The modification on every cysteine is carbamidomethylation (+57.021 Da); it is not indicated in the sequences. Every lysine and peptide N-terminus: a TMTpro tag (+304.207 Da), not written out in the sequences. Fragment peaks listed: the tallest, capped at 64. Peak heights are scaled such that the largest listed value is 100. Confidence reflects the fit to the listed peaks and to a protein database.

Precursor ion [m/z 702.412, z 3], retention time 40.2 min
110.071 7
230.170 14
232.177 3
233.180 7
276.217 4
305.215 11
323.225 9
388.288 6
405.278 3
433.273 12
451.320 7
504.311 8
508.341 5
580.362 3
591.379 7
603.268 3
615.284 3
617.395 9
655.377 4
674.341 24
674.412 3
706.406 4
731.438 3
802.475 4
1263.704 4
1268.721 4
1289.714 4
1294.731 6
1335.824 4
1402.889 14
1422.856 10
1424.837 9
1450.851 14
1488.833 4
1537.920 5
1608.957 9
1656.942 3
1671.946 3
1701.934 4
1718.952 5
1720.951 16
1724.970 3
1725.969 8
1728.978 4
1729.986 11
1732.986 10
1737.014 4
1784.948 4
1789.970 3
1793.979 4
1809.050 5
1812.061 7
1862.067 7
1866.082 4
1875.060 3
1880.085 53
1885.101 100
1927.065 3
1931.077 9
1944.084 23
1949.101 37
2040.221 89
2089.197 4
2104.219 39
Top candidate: QALGGATKDM[Oxidation]GK - probable, 90%
Mods: oxidation on M10
Elemental formula: C72[13C]21H160N18[15N]6O27S
Monoisotopic mass: 2104.2132 Da
Bonds covered: 10 of 11
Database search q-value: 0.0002
Observed mass: 2104.214 Da
Order not fixed by the main ion series: T7-K8
Annotation: 305.215 -> intact tag, 405.278 -> a1, 433.273 -> b1, 451.320 -> y1, 504.311 -> b2, 508.341 -> y2, 591.379 -> y3-64, 617.395 -> b3, 655.377 -> y3, 674.412 -> b4, 706.406 -> y4-64, 731.438 -> b5, 802.475 -> b6, 1335.824 -> b8, 1422.856 -> a9, 1424.837 -> y9-64, 1450.851 -> b9, 1488.833 -> y9, 1537.920 -> y10-64, 1608.957 -> y11-64

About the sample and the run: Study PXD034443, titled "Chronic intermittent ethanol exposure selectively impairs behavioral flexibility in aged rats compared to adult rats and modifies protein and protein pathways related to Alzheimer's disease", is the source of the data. The specimen is from Rattus norvegicus. The sample: material: hippocampus; time: young adult (8 weeks old at start); tmt mix: ethanol gavage and water gavage rats; fraction: 11. The enzyme used for digestion was trypsin. The spectra were recorded on Q Exactive HF.